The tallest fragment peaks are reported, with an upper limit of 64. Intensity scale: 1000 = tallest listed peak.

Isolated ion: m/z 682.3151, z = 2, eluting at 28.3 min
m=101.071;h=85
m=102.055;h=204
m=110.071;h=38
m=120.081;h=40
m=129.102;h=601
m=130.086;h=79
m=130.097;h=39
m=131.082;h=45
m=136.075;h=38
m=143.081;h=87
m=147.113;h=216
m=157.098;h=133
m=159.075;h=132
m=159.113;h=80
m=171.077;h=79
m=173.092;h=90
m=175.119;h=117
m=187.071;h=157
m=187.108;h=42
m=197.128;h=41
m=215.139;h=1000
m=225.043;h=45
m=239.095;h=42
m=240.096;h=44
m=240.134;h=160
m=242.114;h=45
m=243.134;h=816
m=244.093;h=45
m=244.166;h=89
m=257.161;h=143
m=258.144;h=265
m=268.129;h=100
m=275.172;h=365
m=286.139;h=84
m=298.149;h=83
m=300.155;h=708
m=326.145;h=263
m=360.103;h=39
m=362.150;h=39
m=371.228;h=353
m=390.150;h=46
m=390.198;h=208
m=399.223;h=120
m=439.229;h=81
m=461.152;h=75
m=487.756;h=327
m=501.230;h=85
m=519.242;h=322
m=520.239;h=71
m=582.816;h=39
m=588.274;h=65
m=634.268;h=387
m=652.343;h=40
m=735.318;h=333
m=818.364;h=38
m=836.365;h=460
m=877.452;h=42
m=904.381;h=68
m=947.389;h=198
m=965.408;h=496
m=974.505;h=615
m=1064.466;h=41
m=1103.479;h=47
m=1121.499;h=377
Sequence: LEGVETTN[+0.9840]EDQK - very high, 99%
PTMs: deamidation on N8; Monoisotopic mass: 1362.6151 Da; Bonds covered: 10 of 11; Measured neutral mass: 1362.616 Da; Residues the ladder does not order: L1-E2
Matched peaks:
| m/z | ion |
|---|---|
| 147.113 | y1 |
| 275.172 | y2 |
| 390.198 | y3 |
| 519.242 | y4 |
| 634.268 | y5 |
| 735.318 | y6 |
| 836.365 | y7 |
| 965.408 | y8 |
| 1064.466 | y9 |
| 1121.499 | y10 |
| 243.134 | b2 |
| 300.155 | b3 |
| 399.223 | b4 |
| 129.102 | y1-H2O |
| 130.086 | y1-NH3 |
| 257.161 | y2-H2O |
| 258.144 | y2-NH3 |
| 501.230 | y4-H2O |
| 947.389 | y8-H2O |
| 1103.479 | y10-H2O |
| 215.139 | a2 |
| 371.228 | a4 |
| 157.098 | internal GV |
| 159.075 | internal EG-CO |
| 187.071 | internal EG |
| 244.093 | internal DQ |
| 268.129 | internal EGV-H2O |
| 286.139 | internal EGV |
| 360.103 | internal N[+0.9840]ED |
| 461.152 | internal TN[+0.9840]ED |
| 101.071 | imm Q |
| 102.055 | imm E |

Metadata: Taxonomy: Drosophila melanogaster. The peptides result from digestion with trypsin. The spectra come from Q Exactive, and fragmentation was by HCD.